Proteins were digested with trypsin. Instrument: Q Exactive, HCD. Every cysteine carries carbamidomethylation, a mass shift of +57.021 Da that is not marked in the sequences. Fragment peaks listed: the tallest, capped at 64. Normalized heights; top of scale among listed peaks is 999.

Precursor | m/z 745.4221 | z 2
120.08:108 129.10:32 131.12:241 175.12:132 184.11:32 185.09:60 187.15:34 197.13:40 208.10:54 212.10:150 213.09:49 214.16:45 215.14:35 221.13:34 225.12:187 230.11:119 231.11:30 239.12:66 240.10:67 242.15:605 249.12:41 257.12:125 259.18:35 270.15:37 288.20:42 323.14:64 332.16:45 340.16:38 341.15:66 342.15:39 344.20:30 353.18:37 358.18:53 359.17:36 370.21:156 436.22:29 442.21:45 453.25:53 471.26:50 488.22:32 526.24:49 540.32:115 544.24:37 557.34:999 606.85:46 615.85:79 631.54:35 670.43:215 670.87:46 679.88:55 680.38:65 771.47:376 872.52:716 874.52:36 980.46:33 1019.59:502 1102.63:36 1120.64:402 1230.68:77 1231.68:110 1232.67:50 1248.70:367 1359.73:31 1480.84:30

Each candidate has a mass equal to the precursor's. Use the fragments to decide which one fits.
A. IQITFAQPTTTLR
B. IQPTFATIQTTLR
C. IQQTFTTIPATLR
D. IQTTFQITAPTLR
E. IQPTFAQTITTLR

C fits best.

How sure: confident
Peak labels: 175.12: y1 | 288.20: y2 | 557.34: y5 | 670.43: y6 | 771.47: y7 | 872.52: y8 | 1019.59: y9 | 1120.64: y10 | 1248.70: y11 | 242.15: b2 | 370.21: b3 | 471.26: b4 | 540.32: y5-NH3 | 1102.63: y10-H2O | 1230.68: y11-H2O | 1231.68: y11-NH3 | 615.85: y11-H2O++ | 1359.73: y12-NH3 | 679.88: y12-H2O++ | 225.12: b2-NH3 | 353.18: b3-NH3 | 453.25: b4-H2O | 214.16: a2 | 187.15: int. TI-CO | 197.13: int. TI-H2O | 212.10: int. QT-H2O | 215.14: int. TI | 221.13: int. TF-CO | 230.11: int. QT | 231.11: int. TF-H2O | 249.12: int. TF | 257.12: int. QQ | 270.15: int. PAT | 340.16: int. QQT-H2O | 358.18: int. QQT | 120.08: imm(F) | 680.38: y12-H2O++ M+1